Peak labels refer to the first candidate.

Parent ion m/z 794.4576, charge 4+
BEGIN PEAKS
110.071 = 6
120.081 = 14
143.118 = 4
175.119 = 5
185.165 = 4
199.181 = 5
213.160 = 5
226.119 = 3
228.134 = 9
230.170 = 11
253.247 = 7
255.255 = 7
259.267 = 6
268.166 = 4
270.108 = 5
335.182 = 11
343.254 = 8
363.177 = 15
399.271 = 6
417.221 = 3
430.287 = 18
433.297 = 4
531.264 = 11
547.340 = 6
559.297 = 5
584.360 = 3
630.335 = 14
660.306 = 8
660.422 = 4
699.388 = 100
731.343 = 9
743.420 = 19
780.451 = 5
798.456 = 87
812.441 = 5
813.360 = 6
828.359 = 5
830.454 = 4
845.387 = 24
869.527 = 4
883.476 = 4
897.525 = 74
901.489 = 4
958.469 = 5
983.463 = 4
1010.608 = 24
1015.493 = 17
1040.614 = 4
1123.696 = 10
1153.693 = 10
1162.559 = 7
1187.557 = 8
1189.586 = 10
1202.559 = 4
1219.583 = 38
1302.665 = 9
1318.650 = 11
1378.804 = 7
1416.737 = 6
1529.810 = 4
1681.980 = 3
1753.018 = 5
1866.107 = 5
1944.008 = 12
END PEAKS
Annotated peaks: 433.297 [y(2) +GK[+229.1629]], 547.340 [y(3) +N], 660.422 [y(4) +L], 780.451 [b(5)], 1040.614 [b(7) +LF], 1153.693 [b(8) +L], 1378.804 [b(10) +PQ], 1944.008 [b(15)], 110.071 [Imm-H], 120.081 [Imm-F], 230.170 [cleaved tag]
Hits:
#1 SK[+229.1629]PHTLFLPQYTDADFILVVLNGK[+229.1629] (confidence 90%)
PTMs: a TMT 6/10/11-plex tag on K2 and a TMT 6/10/11-plex tag on K24 | Chemical formula: C144[13C]8H238N32[15N]2O39 | Calculated monoisotopic mass: 3173.7895 Da | Organism: Pisum sativum | Observed mass: 3173.801 Da | Residues whose order the peaks leave open: S1-T5, L6-F7, P9-Q10, Y11-D15, F16-V20, G23-K24

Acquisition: The sample is from Lathyrus oleraceus subsp. oleraceus. The sample: material: seed protein isolate. The digestion used trypsin. Data acquired on Q Exactive.